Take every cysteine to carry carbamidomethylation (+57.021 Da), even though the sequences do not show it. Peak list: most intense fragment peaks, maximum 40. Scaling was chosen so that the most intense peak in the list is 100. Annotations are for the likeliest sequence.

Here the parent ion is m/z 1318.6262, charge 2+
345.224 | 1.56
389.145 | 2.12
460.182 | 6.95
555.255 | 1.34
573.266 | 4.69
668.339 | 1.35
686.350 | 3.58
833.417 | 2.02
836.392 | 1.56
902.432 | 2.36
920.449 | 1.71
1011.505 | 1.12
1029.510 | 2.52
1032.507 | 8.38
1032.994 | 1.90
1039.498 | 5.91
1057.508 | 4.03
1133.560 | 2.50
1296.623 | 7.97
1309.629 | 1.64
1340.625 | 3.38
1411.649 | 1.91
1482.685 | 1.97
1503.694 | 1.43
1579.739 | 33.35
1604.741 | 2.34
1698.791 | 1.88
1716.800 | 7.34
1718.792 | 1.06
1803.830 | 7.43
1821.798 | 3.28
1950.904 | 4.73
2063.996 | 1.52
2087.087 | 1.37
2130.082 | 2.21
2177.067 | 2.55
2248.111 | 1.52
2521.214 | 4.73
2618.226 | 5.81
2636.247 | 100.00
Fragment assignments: 345.224 -> y3 | 389.145 -> b3 | 460.182 -> b4 | 555.255 -> b5-H2O | 573.266 -> b5 | 668.339 -> b6-H2O | 686.350 -> b6 | 833.417 -> b7 | 836.392 -> y7 | 920.449 -> b8 | 1029.510 -> a9 | 1032.507 -> y9 | 1039.498 -> b9-H2O | 1057.508 -> b9 | 1133.560 -> y10 | 1296.623 -> y11 | 1309.629 -> p-H2O++ | 1340.625 -> b12 | 1411.649 -> y12 | 1482.685 -> y13 | 1503.694 -> b13 | 1579.739 -> y14 | 1604.741 -> b14 | 1698.791 -> y15-H2O | 1716.800 -> y15 | 1803.830 -> y16 | 1950.904 -> y17 | 2063.996 -> y18 | 2177.067 -> y19 | 2248.111 -> y20 | 2521.214 -> y22 | 2636.247 -> p
Sequence: DSWAILFSHPADYTPVCTTELGR
Estimated confidence: near certain, 99%
Modifications: only the fixed ones | Chemical formula: C118H174N30O37S | Theoretical neutral mass: 2635.2377 Da | Precursor mass error: +0.1 ppm | Intensity explained: 93% | Bond coverage: 15 of 22 | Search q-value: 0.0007 | From protein: Thioredoxin domain-containing protein (NEMVEDRAFT_v1g234225, A7RMT9)

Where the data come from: The material is from Nematostella vectensis. Enzyme used for proteolysis: trypsin. Spectra were acquired on Q Exactive. Processing: isotope clusters collapsed and converted to charge 1; other peaks left as measured.